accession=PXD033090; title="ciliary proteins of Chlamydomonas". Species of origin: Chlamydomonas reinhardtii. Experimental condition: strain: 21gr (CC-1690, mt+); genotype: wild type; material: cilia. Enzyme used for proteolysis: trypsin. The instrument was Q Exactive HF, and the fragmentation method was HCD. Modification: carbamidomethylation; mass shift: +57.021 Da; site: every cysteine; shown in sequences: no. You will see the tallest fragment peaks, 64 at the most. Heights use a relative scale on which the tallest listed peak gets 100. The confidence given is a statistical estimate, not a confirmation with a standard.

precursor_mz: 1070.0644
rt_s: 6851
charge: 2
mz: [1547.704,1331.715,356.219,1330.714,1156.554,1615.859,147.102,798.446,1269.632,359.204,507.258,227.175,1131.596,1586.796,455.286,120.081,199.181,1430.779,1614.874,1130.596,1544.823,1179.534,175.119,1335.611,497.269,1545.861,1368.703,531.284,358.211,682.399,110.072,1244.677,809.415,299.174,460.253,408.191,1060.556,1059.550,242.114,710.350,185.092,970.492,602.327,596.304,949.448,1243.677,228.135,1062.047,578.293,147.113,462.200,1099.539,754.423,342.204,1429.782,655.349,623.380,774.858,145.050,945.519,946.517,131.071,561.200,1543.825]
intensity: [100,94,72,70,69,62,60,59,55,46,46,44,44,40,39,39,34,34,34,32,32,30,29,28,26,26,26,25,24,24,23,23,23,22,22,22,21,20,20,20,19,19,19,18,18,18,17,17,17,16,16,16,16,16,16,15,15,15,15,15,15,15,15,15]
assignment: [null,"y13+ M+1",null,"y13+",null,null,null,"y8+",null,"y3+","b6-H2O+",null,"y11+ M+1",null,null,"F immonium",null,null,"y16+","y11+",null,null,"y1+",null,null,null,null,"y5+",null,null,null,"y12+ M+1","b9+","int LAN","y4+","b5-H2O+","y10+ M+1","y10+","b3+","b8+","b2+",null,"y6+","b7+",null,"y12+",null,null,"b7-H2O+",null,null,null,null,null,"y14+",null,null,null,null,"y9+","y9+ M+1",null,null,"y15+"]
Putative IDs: {"PSGPSVANVSLANFPVAATPSR": "99%"}
Modified residues: none | Formula: C94H151N27O30 | Mass error: +1.0 ppm | Cleavages seen: 16 of 21 | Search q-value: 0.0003 | Protein's organism: Chlamydomonas reinhardtii | Measured neutral mass: 2138.114 Da | Order taken from the database: P1-S2, P4-V6, P15-V16, P20-S21